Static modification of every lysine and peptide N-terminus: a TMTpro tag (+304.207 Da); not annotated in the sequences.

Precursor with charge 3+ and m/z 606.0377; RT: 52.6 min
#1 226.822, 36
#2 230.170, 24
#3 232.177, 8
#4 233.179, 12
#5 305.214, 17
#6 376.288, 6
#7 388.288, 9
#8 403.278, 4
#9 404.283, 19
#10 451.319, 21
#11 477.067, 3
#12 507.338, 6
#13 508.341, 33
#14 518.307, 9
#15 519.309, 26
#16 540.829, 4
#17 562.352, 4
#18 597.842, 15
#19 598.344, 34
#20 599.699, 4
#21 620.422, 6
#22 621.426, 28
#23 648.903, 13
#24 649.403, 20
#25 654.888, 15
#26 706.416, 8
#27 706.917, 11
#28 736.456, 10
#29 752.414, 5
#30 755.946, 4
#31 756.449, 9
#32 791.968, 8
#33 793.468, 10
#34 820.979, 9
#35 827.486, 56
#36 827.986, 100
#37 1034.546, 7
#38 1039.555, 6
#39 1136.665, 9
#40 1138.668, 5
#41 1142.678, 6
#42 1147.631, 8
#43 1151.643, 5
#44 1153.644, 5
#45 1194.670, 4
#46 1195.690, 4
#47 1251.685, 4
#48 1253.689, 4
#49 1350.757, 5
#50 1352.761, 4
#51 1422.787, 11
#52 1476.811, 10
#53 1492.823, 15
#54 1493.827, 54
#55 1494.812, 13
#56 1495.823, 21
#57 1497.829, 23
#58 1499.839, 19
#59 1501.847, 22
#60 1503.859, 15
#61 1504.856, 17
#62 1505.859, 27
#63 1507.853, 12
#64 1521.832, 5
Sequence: VDKEDLGK
Confidence: 99%
PTMs: only the fixed ones
Error: -0.6 ppm
Share of listed intensity explained: 26%
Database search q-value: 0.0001
Source protein: RNA-binding protein KhpA (khpA, Q6ML95)
Species: Bdellovibrio bacteriovorus
Measured neutral mass: 1815.091 Da
Order not fixed by the main ion series: K3-E4
Annotated peaks: tag ion (305.21) | a1 (376.29) | b1 (404.28) | y1 (451.32) | y2 (508.34) | b2 (519.31) | b4^2+ (540.83) | b5^2+ (598.34) | y3 (621.43) | y6^2+ (649.40) | b6^2+ (654.89) | y7^2+ (706.92) | y4 (736.46) | b5 (1195.69)

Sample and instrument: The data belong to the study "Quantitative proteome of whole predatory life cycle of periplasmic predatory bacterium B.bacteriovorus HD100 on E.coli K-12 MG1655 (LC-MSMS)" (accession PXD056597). The sample was sourced from Bdellovibrio bacteriovorus HD100. Sample conditions: strain: HD100 and K-12 MG1655; material: cell pellet; genotype: wild type; medium: Ca/HEPES buffer. The digest was prepared with trypsin. Acquisition instrument: Orbitrap Fusion Lumos.